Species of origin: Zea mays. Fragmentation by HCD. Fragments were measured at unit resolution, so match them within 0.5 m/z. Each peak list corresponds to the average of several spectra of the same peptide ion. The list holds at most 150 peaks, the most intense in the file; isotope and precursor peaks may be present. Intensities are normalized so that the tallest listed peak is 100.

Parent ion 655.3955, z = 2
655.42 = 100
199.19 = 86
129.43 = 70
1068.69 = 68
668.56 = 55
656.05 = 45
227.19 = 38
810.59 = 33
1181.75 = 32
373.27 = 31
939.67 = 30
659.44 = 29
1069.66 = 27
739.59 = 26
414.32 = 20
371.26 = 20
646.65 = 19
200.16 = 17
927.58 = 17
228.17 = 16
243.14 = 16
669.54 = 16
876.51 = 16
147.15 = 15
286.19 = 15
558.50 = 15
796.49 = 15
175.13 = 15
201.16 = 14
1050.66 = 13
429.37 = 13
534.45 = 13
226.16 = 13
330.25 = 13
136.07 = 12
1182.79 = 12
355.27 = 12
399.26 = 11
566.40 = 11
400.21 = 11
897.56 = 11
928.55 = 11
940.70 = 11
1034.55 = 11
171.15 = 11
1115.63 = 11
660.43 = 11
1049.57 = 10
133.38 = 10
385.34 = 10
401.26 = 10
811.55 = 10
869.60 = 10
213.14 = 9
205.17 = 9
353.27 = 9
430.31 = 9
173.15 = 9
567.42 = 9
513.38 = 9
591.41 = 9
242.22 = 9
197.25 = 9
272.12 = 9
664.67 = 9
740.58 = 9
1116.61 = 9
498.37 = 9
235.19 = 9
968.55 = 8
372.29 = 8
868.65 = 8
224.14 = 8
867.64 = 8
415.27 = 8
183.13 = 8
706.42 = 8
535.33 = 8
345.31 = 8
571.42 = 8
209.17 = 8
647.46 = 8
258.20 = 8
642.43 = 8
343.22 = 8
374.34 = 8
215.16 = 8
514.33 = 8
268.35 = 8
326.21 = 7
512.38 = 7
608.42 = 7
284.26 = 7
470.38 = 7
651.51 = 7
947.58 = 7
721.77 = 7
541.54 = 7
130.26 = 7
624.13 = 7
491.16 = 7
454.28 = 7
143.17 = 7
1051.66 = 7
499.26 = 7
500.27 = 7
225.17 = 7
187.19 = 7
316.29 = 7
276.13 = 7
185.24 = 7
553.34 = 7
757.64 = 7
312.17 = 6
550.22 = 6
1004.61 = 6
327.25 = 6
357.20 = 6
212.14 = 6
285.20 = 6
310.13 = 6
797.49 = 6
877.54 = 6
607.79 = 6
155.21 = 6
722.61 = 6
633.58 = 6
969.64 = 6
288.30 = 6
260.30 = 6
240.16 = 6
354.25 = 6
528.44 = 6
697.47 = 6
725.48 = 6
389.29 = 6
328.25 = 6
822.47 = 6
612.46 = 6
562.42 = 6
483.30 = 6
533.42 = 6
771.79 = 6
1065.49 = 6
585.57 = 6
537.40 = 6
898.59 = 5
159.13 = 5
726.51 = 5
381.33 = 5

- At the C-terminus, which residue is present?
  Arginine, R.

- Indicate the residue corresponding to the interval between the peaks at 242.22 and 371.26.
  The gap amounts to 129.04; the matching residue is glutamate (E) at residue mass 129.04.

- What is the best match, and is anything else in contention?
  KLEEAAPGLILR [near certain]

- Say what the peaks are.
  y(1) 175.13, y(2) 288.30, y(6) 668.56, y(7) 739.59, y(8) 810.59, y(9) 939.67, y(9)++ 470.38, y(10) 1068.69, y(11) 1181.75, y(11)++ 591.41, b(2) 242.22, b(3) 371.26, b(6) 642.43, b(8) 796.49, y(6)-NH3 651.51, y(10)-H2O 1050.66, b(3)-H2O 353.27, b(4)-NH3 483.30, b(5)-H2O 553.34, b(10)-H2O 1004.61, b(5) or y(5) 571.42, precursor-H2O++ 646.65, y(6) isotope 669.54, y(7) isotope 740.58, b(8) isotope 797.49, y(8) isotope 811.55, y(9) isotope 940.70, y(10) isotope 1069.66, y(11) isotope 1182.79

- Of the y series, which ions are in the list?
  y1, y2, y6, y7, y8, y9, y10 and y11.

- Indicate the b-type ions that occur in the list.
  b2, b3, b6 and b8.